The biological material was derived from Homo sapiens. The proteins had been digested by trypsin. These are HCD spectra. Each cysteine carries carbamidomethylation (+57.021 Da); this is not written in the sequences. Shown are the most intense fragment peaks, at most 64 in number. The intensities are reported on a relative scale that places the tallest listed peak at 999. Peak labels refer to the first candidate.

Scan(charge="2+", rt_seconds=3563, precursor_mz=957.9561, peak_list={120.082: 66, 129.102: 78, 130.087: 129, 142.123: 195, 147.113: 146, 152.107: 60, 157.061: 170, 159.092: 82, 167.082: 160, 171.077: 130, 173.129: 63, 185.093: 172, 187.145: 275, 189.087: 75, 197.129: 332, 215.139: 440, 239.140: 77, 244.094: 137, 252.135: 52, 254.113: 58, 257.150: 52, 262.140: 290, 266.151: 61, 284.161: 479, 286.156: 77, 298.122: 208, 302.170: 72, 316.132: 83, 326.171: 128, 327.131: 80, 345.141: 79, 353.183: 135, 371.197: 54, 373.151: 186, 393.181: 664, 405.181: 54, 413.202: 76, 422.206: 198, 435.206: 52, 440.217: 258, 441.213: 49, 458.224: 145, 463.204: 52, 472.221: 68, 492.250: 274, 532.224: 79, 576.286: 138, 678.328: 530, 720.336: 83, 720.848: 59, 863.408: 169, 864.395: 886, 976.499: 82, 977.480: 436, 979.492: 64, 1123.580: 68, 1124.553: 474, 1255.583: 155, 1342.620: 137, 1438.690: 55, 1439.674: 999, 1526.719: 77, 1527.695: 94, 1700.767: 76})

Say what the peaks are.
m/z 147.113: y1 +K
m/z 262.140: y2 +D
m/z 393.181: y3 +M
m/z 492.250: y4 +V
m/z 678.328: y5 +W
m/z 864.395: y7 +GQ[+0.9840]
m/z 977.480: y8 +I
m/z 1124.553: y9 +F
m/z 1255.583: y10 +M
m/z 1342.620: y11 +S
m/z 1439.674: y12 +P
m/z 720.336: y12 2+
m/z 1526.719: y13 +S
m/z 1700.767: y15 +SS
m/z 215.139: b2 +LT
m/z 302.170: b3 +S
m/z 129.102: y1-H2O
m/z 130.087: y1-NH3
m/z 197.129: b2-H2O
m/z 284.161: b3-H2O
m/z 371.197: b4-H2O
m/z 458.224: b5-H2O
m/z 187.145: a2
m/z 167.082: int(SP-H2O)
m/z 171.077: int(TS-H2O)
m/z 185.093: int(SP)
m/z 189.087: int(TS)
m/z 286.156: int(WV)
m/z 316.132: int(Q[+0.9840]W)
m/z 373.151: int(GQ[+0.9840]W)
m/z 463.204: int(PSMF)
m/z 472.221: int(GQ[+0.9840]WV)
m/z 532.224: int(WVMD)
m/z 576.286: int(PSMFI)
m/z 120.082: Imm-F
m/z 159.092: Imm-W

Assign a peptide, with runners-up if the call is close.
LTSSSPSMFIGQ[+0.9840]WVMDK (prob. 0.99)

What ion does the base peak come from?
That peak, m/z 1439.674, is y12: the last 12 residues (PSMFIGQWVMDK), charge 1+.

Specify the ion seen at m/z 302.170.
The m/z 302.170 peak is b3, meaning the first 3 residues (LTS), charge 1+.